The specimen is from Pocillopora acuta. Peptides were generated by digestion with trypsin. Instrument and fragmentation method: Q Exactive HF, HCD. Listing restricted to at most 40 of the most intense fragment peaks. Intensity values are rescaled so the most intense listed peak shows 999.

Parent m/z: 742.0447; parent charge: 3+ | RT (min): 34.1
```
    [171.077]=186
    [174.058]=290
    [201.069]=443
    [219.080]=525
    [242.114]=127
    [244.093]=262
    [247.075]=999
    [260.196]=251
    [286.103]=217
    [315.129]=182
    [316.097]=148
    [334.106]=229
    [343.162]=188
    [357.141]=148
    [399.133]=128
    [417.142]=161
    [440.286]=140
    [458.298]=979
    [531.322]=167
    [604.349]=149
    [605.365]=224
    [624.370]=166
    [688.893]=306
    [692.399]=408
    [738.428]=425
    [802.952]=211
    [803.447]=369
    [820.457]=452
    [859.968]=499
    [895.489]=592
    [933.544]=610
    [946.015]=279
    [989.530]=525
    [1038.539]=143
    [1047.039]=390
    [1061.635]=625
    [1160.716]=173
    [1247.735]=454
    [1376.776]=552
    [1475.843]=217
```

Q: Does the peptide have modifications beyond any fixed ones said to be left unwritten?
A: No, none to report.

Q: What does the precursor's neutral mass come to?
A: First m/z − 1.00728, then × 3: 2223.112 Da.

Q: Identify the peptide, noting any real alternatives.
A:
#1 MDSTANEVESVKIQSFPTLK, confident, 99%

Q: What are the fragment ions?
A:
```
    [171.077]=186 ?
    [174.058]=290 ?
    [201.069]=443 ?
    [219.080]=525 a2+
    [242.114]=127 ?
    [244.093]=262 internal NE
    [247.075]=999 b2+
    [260.196]=251 y2+
    [286.103]=217 ?
    [315.129]=182 internal ANE
    [316.097]=148 b3-H2O+
    [334.106]=229 b3+
    [343.162]=188 internal NEV
    [357.141]=148 ?
    [399.133]=128 ?
    [417.142]=161 b4-H2O+
    [440.286]=140 y4-H2O+
    [458.298]=979 y4+
    [531.322]=167 y9++
    [604.349]=149 ?
    [605.365]=224 y5+
    [624.370]=166 y11++
    [688.893]=306 y12++
    [692.399]=408 y6+
    [738.428]=425 y13++
    [802.952]=211 y14++
    [803.447]=369 y14++ iso1
    [820.457]=452 y7+
    [859.968]=499 y15++
    [895.489]=592 y16++
    [933.544]=610 y8+
    [946.015]=279 y17++
    [989.530]=525 y18++
    [1038.539]=143 y19-NH3++
    [1047.039]=390 y19++
    [1061.635]=625 y9+
    [1160.716]=173 y10+
    [1247.735]=454 y11+
    [1376.776]=552 y12+
    [1475.843]=217 y13+
```

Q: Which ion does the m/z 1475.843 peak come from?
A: The signal at m/z 1475.843 corresponds to y13+, namely the last 13 residues (VESVKIQSFPTLK), charge 1+.

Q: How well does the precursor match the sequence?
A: Computed m/z 742.0437, giving +1.3 ppm error.